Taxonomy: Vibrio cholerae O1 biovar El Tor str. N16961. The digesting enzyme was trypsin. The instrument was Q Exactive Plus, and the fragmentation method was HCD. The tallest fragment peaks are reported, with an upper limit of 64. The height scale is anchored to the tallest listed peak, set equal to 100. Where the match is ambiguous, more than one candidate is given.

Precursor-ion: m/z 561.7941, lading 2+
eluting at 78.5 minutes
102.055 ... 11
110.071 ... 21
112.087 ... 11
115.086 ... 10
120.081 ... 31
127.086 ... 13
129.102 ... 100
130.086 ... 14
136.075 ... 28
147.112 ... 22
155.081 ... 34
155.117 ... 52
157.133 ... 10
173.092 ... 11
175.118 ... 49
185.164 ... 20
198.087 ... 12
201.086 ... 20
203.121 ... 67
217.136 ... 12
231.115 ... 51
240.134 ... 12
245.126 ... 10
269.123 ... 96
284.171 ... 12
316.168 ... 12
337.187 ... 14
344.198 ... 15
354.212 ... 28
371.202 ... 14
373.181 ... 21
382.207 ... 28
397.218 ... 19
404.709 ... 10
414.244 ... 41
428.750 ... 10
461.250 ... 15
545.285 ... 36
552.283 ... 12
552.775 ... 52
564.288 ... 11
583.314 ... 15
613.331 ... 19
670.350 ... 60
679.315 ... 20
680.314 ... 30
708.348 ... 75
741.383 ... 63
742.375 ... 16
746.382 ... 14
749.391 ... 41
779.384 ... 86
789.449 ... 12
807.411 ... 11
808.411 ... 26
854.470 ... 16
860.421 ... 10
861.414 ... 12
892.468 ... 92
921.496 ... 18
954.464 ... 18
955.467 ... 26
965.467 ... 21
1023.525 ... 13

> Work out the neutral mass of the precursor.
Neutral mass = 2 × (m/z − 1.00728) = 1121.574 Da.

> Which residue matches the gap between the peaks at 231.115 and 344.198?
The residue matching the gap of 113.083 is leucine or isoleucine (L/I), residue mass 113.084.

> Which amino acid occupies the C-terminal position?
That is arginine (R).

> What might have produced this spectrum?
VMLAYMPAAR
Estimated confidence: 99%
Other possibilities: n/a

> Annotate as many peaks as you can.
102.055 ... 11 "none"
110.071 ... 21 "none"
112.087 ... 11 "immonium R-NH3"
115.086 ... 10 "none"
120.081 ... 31 "none"
127.086 ... 13 "none"
129.102 ... 100 "none"
130.086 ... 14 "none"
136.075 ... 28 "immonium Y"
147.112 ... 22 "none"
155.081 ... 34 "none"
155.117 ... 52 "none"
157.133 ... 10 "none"
173.092 ... 11 "none"
175.118 ... 49 "y1"
185.164 ... 20 "none"
198.087 ... 12 "none"
201.086 ... 20 "none"
203.121 ... 67 "a2"
217.136 ... 12 "none"
231.115 ... 51 "b2"
240.134 ... 12 "int(PAA)"
245.126 ... 10 "none"
269.123 ... 96 "none"
284.171 ... 12 "none"
316.168 ... 12 "int(MLA)"
337.187 ... 14 "none"
344.198 ... 15 "b3"
354.212 ... 28 "none"
371.202 ... 14 "none"
373.181 ... 21 "none"
382.207 ... 28 "none"
397.218 ... 19 "y4-NH3"
404.709 ... 10 "none"
414.244 ... 41 "y4"
428.750 ... 10 "none"
461.250 ... 15 "none"
545.285 ... 36 "y5"
552.283 ... 12 "none"
552.775 ... 52 "none"
564.288 ... 11 "none"
583.314 ... 15 "none"
613.331 ... 19 "none"
670.350 ... 60 "none"
679.315 ... 20 "none"
680.314 ... 30 "none"
708.348 ... 75 "y6"
741.383 ... 63 "none"
742.375 ... 16 "none"
746.382 ... 14 "none"
749.391 ... 41 "none"
779.384 ... 86 "y7"
789.449 ... 12 "none"
807.411 ... 11 "none"
808.411 ... 26 "none"
854.470 ... 16 "none"
860.421 ... 10 "none"
861.414 ... 12 "none"
892.468 ... 92 "y8"
921.496 ... 18 "none"
954.464 ... 18 "none"
955.467 ... 26 "none"
965.467 ... 21 "none"
1023.525 ... 13 "none"

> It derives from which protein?
HTH-type transcriptional repressor AllR (VC_A0029, Q9KND6), residues 147 to 156.

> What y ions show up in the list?
y1, y4, y5, y6, y7 and y8.